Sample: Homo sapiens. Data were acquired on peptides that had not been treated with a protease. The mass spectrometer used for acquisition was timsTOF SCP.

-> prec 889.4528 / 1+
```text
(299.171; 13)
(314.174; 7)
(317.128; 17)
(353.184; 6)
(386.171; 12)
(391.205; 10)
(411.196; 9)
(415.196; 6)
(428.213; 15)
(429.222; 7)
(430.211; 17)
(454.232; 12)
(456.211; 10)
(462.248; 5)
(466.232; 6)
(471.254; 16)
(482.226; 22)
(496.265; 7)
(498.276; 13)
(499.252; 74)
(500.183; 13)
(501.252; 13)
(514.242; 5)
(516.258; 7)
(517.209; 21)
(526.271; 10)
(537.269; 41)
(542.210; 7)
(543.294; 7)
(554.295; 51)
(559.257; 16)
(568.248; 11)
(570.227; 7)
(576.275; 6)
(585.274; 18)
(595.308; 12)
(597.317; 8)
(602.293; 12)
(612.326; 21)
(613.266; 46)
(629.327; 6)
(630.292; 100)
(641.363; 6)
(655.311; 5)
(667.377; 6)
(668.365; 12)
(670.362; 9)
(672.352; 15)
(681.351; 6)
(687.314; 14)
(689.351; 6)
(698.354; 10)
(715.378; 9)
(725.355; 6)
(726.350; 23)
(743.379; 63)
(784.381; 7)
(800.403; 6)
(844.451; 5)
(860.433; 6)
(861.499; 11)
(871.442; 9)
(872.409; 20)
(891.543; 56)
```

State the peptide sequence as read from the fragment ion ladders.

Precursor at m/z 889.4528 and 1+, hence neutral mass 888.446 Da.

y ions: C-terminus first, starting mass water plus a proton (19.018):
y? 391.205: +372.187 = unidentified residues
y? 462.248: +71.043 = A
y? 576.275: +114.027 = N
y? 689.351: +113.076 = L/I
End of the y ladder to MH+: 200.10 = a gap that could be L/I + S, or T + V

The b series goes from the N-terminus, and its starting value is a proton (1.007):
b? 314.174: +313.167 = unidentified residues
b? 428.213: +114.039 = N
b? 499.252: +71.039 = A
b? 630.292: +131.040 = M
b? 743.379: +113.087 = L/I
b? 800.403: +57.024 = G
Last b ion to whole peptide (MH+, less water): 71.04 = A

Partial sequence: [200.10]LNAMLGA. Any L could be I.

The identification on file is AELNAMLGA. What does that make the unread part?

200.10 = AE (calculated 200.080)
Calculated mass 888.438 Da; observed 888.446 Da.

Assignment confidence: near certain, 99%
Peaks accounted for: 299.171 [internal LNA], 314.174 [b(3)], 317.128 [internal NAM], 391.205 [y(4)], 411.196 [b(4)-NH3], 428.213 [b(4)], 429.222 [b(4) 13C], 430.211 [internal LNAM], 462.248 [y(5)], 471.254 [a(5)], 482.226 [b(5)-NH3], 499.252 [b(5)], 559.257 [y(6)-NH3], 576.275 [y(6)], 602.293 [a(6)], 613.266 [b(6)-NH3], 630.292 [b(6)], 672.352 [y(7)-NH3], 689.351 [y(7)], 715.378 [a(7)], 725.355 [b(7)-H2O], 726.350 [b(7)-NH3], 743.379 [b(7)], 800.403 [b(8)], 871.442 [precursor-H2O], 872.409 [precursor-NH3]